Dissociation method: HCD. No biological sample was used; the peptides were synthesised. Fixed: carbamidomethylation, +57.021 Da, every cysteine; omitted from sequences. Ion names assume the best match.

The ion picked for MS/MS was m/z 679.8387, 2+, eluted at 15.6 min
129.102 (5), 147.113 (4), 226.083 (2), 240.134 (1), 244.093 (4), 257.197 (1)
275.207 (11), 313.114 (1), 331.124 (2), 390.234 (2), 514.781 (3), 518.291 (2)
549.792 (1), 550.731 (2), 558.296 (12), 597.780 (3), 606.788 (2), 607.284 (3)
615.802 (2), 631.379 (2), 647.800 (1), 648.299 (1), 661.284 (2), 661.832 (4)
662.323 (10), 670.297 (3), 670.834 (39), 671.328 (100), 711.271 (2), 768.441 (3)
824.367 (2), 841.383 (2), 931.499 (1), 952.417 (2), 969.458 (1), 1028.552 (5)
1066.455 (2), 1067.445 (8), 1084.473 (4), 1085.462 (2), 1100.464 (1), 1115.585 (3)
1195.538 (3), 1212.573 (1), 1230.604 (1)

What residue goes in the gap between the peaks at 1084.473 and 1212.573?
With a residue mass of 128.095, lysine (K) matches the gap of 128.100.

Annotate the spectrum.
147.11 [y1+], 275.21 [y2+], 390.23 [y3+], 518.29 [y4+], 631.38 [y5+], 768.44 [y6+], 931.50 [y7+], 1028.55 [y8+], 514.78 [y8++], 1115.59 [y9+], 558.30 [y9++], 1230.60 [y10+], 615.80 [y10++], 244.09 [b2+], 331.12 [b3+], 841.38 [b7+], 1084.47 [b9+], 1212.57 [b10+], 606.79 [b10++], 129.10 [y1-H2O+], 257.20 [y2-H2O+], 226.08 [b2-H2O+], 313.11 [b3-H2O+], 711.27 [b6-NH3+], 824.37 [b7-NH3+], 952.42 [b8-NH3+], 1066.46 [b9-H2O+], 1067.45 [b9-NH3+], 1195.54 [b10-NH3+], 597.78 [b10-H2O++], 670.83 [p-H2O++], 671.33 [p-NH3++]

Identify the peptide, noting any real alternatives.
QDSPYHLQDKK (high, 99%)

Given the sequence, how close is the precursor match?
A theoretical m/z of 679.8386 puts the error at +0.2 ppm.

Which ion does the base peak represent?
m/z: 671.328 | Ion: p-NH3++ | Description: the whole peptide after loss of ammonia